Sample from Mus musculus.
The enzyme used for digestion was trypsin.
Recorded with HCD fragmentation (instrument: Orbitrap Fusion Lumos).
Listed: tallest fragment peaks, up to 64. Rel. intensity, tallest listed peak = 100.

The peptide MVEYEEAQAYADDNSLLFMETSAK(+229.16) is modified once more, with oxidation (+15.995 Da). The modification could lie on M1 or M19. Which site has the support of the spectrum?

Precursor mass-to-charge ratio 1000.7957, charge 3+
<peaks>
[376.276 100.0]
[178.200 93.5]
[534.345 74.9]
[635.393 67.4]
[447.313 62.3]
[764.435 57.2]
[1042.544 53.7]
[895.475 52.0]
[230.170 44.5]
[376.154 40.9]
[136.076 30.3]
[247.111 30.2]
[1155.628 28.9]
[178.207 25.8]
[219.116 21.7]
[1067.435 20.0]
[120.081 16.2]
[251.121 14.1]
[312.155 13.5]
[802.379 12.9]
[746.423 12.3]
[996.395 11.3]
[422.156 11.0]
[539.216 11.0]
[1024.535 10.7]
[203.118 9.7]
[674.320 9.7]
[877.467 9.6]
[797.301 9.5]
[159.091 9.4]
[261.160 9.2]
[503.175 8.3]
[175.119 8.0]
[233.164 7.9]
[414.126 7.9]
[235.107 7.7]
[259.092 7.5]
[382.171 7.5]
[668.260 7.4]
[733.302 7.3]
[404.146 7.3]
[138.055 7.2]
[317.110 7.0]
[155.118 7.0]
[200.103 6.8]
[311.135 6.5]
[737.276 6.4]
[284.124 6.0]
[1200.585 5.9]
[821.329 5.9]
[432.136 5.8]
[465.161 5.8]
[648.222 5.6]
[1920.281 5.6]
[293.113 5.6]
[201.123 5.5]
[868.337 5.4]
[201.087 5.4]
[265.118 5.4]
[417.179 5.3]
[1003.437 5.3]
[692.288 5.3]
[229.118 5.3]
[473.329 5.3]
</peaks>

A modification at M1 accounts for b_3 at 376.154, y_6 at 895.475 and y_7 at 1042.544, whereas one at M19 does not. site: M1 | peptide: M(+15.99)VEYEEAQAYADDNSLLFMETSAK(+229.16).

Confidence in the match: very strong
Peaks accounted for: 376.276 [y_1]; 447.313 [y_2]; 534.345 [y_3]; 635.393 [y_4]; 764.435 [y_5]; 895.475 [y_6]; 1042.544 [y_7]; 1155.628 [y_8]; 247.111 [b_2]; 376.154 [b_3]; 539.216 [b_4]; 668.260 [b_5]; 797.301 [b_6]; 868.337 [b_7]; 996.395 [b_8]; 1067.435 [b_9]; 746.423 [y_5-H2O]; 877.467 [y_6-H2O]; 1024.535 [y_7-H2O]; 312.155 [b_3-CH4SO]; 733.302 [b_6-CH4SO]; 1003.437 [b_9-CH4SO]; 219.116 [a_2]; 200.103 [int(AQ)]; 201.087 [int(EA)]; 201.123 [int(SL)]; 229.118 [int(VE)]; 233.164 [int(LF-CO)]; 235.107 [int(AY)]; 259.092 [int(EE)]; 261.160 [int(LF)]; 265.118 [int(EY-CO)]; 293.113 [int(EY)]; 317.110 [int(DNS)]; 404.146 [int(EYE-H2O)]; 422.156 [int(EYE)]; 432.136 [int(DDNS)]; 465.161 [int(YADD)]; 120.081 [immonium F]; 136.076 [immonium Y]; 230.170 [cleaved tag]